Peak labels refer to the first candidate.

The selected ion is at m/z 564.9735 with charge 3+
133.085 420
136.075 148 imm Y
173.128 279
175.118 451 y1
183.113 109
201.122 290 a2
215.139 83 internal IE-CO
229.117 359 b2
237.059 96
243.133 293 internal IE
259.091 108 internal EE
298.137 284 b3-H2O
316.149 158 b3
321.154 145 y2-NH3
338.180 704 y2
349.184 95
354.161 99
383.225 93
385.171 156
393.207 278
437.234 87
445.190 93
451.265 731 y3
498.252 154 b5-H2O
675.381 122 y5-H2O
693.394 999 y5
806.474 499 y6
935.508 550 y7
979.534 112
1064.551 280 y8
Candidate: IDSLSIEELELLYR
Confidence: 99%
Modifications: none | Monoisotopic mass: 1691.8982 Da | Mass error: +0.3 ppm | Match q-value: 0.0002 | Protein's organism: Saccharomyces cerevisiae | Order not fixed by the main ion series: I1-D2, L4-I6, E10-L11

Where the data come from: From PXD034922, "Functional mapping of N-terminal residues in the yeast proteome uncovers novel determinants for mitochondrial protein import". The sample material stems from Saccharomyces cerevisiae. Conditions of this sample: strain: BY4741; material: cells; genotype: ARD1-protein A tagged; treatment: bait Ard1p (NatA); extract: IgG affinity purification of translating ribosomes (sel-TRAP). Proteins were subjected to digestion with trypsin. Mass spectrometer: Q Exactive. Fragmentation method: HCD.